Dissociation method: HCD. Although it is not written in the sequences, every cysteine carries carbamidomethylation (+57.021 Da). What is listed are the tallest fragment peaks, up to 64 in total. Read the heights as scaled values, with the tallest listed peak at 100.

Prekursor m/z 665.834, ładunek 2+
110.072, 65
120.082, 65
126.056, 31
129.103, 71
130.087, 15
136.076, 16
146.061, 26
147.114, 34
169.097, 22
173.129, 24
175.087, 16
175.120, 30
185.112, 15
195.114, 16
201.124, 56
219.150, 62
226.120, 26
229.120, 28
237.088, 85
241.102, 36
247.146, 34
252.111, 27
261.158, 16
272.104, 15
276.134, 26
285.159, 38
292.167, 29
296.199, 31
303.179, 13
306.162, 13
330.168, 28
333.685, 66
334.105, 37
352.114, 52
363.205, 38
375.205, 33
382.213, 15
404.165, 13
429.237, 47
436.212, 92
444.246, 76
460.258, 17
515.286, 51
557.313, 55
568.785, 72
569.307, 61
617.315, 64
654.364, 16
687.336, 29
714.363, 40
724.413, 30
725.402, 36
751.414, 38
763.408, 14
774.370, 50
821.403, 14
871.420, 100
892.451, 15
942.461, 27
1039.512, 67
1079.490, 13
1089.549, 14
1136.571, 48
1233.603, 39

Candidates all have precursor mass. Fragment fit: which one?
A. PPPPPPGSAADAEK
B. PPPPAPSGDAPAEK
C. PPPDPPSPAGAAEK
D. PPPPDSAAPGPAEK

Chosen: B (PPPPAPSGDAPAEK). b and y ions matched to peaks: 9 for A, 17 for B, 8 for C and 10 for D.

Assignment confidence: 90%
Marked peaks:
  871.420 y9
  436.212 y9 2+
  444.246 y4
  568.785 y12 2+
  129.103 y1-H2O
  1039.512 y11
  617.315 y13 2+
  557.313 b6
  515.286 y5
  774.370 y8
  1136.571 y12
  1233.603 y13
  363.205 int(PPPA)
  147.114 y1
  687.336 y7
  292.167 b3
  330.168 y3-NH3
  942.461 y10
  460.258 b5
  195.114 b2
  130.087 y1-NH3